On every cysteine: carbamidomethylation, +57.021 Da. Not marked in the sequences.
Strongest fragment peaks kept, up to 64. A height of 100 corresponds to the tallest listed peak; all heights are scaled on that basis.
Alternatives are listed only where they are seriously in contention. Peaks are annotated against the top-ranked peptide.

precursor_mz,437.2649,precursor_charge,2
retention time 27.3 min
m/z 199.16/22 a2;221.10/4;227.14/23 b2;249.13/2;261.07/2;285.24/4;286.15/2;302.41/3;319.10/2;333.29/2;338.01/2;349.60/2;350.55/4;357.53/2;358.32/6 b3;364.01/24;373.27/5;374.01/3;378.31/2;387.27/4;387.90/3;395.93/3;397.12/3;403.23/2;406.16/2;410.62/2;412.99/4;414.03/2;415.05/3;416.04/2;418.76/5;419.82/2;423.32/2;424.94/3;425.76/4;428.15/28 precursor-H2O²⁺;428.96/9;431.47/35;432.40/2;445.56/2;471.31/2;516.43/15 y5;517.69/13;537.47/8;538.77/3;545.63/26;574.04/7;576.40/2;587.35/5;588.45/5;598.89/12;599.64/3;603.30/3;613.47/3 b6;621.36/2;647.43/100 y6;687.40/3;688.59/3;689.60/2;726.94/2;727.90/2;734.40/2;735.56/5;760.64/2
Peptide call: LIMAAINK
Conf.: firm, 99%
Modified residues: none | Elemental formula: C39H72N10O10S | Theoretical neutral mass: 872.5154 Da | Precursor mass error: -0.1 ppm | Explained intensity: 42% | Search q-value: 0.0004 | Precursor neutral mass: 872.515 Da

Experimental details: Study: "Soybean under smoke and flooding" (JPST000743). Experimental condition: organism: Glycine max. Proteins were proteolysed with trypsin. The measurements were made on LTQ Orbitrap. The fragment scans are low resolution (about ±0.5 m/z).